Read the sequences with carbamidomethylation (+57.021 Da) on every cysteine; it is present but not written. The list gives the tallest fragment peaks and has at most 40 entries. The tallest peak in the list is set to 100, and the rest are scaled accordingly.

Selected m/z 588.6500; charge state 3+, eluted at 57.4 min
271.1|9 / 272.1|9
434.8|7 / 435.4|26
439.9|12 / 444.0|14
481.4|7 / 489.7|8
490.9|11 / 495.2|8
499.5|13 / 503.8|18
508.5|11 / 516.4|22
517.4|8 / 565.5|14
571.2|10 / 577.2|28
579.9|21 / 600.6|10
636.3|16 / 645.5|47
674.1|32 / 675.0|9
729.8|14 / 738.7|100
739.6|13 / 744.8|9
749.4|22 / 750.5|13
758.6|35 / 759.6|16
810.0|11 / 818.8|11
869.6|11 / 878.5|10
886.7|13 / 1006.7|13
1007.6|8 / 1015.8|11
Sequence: CKEFALEQIELQKK, almost certain
PTMs: only the fixed ones; Chemical formula: C78H130N20O24S; Precursor error: -0.3 ppm; Explained intensity: 68%; Cleavages seen: 9 of 13; Organism: Staphylococcus aureus; Order taken from the database: C1-K2, L11-K14
Assignments: 271.1 b2-H2O, 434.8 y7-H2O++, 439.9 b7++, 444.0 y7++, 499.5 y8-H2O++ or y4-NH3, 503.8 b8++, 508.5 y8++, 516.4 y4, 517.4 y4 isotope, 600.6 y10++, 636.3 b5, 645.5 y5, 674.1 y11++, 738.7 y12++, 749.4 b6, 750.5 b6 isotope, 758.6 y6, 759.6 y6 isotope, 878.5 b7, 886.7 y7, 1006.7 b8, 1007.6 b8 isotope, 1015.8 y8

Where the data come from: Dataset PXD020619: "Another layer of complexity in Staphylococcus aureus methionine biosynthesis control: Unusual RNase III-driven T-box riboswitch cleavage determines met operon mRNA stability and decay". Sample organism: Staphylococcus aureus subsp. aureus str. Newman. Protein cleavage by trypsin. Frag. method: CID. Fragment tolerance: 0.5 m/z.